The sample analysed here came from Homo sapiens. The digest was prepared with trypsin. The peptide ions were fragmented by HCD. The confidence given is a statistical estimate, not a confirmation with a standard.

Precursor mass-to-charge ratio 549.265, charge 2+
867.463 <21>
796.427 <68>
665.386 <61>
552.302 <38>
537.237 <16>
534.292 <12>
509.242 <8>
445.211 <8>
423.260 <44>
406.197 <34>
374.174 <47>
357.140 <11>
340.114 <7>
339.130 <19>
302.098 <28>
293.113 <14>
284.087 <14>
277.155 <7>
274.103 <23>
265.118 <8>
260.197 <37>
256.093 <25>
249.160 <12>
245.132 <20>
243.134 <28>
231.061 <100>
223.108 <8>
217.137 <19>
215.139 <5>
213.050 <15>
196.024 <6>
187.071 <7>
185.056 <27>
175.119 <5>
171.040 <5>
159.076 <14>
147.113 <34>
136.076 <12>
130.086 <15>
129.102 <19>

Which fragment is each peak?
y1 = 147.113, y2 = 260.197, y3 = 423.260, y4 = 552.302, y5 = 665.386, y6 = 796.427, y7 = 867.463, b2 = 231.061, b3 = 302.098, y1-H2O = 129.102, y1-NH3 = 130.086, y4-H2O = 534.292, b2-H2O = 213.050, b3-H2O = 284.087, a3 = 274.103, internal N[Deamidated]A-CO = 159.076, internal N[Deamidated]A = 187.071, internal LE-CO = 215.139, internal ML-CO = 217.137, internal LE = 243.134, internal ML = 245.132, internal YL-CO = 249.160, internal EY-CO = 265.118, internal YL = 277.155, internal EY = 293.113, internal MLE = 374.174, internal LEY = 406.197, internal AMLE = 445.211, internal MLEY = 537.237, immonium Y = 136.076

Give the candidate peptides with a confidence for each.
* DN[Deamidated]AMLEYLK (near certain, 99%)

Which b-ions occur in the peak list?
b2 and b3.

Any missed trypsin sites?
No site was missed.

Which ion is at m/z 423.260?
The m/z 423.260 peak is y3, meaning the last 3 residues (YLK), charge 1+.